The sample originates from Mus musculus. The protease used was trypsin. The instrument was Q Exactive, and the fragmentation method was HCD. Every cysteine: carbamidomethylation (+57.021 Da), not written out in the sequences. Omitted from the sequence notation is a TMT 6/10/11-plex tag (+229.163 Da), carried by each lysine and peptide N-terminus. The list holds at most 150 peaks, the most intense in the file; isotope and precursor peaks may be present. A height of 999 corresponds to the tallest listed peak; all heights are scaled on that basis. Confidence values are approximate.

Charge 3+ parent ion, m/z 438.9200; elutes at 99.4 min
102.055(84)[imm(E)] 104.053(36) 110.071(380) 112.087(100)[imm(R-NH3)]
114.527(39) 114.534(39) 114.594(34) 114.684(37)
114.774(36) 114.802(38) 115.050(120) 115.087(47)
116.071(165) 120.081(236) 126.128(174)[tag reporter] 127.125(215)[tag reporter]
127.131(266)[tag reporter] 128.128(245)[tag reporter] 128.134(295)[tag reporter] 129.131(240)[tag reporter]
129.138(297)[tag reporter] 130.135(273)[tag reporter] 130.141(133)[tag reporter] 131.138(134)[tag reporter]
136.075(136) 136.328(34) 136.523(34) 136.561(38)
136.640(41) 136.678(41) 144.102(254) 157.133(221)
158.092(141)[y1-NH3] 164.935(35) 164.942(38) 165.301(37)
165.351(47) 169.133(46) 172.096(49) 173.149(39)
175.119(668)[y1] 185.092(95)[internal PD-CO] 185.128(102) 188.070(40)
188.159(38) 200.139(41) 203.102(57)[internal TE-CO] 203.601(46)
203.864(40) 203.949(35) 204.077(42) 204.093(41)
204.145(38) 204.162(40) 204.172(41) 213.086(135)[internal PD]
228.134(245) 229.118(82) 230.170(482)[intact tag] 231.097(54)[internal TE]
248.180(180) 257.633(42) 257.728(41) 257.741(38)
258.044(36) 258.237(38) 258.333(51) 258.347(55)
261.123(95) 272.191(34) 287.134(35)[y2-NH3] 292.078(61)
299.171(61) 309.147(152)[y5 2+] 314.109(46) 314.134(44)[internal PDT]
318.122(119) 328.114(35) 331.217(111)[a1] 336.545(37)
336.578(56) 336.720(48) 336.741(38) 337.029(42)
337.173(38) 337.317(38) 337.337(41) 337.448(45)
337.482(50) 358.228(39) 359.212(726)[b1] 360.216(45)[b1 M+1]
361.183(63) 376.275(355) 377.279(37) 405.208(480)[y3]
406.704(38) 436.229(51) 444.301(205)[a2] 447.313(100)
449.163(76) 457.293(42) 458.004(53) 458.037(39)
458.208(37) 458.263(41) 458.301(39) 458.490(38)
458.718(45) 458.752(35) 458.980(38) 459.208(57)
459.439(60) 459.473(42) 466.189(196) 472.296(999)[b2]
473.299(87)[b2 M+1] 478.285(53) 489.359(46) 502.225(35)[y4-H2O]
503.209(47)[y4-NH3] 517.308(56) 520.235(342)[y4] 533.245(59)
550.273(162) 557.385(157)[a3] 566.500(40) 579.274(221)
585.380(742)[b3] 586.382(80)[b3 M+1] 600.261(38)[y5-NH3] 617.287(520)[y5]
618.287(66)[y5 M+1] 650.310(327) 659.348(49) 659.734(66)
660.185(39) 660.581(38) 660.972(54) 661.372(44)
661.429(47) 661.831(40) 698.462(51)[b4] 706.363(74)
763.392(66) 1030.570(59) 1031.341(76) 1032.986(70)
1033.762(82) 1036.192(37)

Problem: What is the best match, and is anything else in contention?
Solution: ELLLPDTER 99%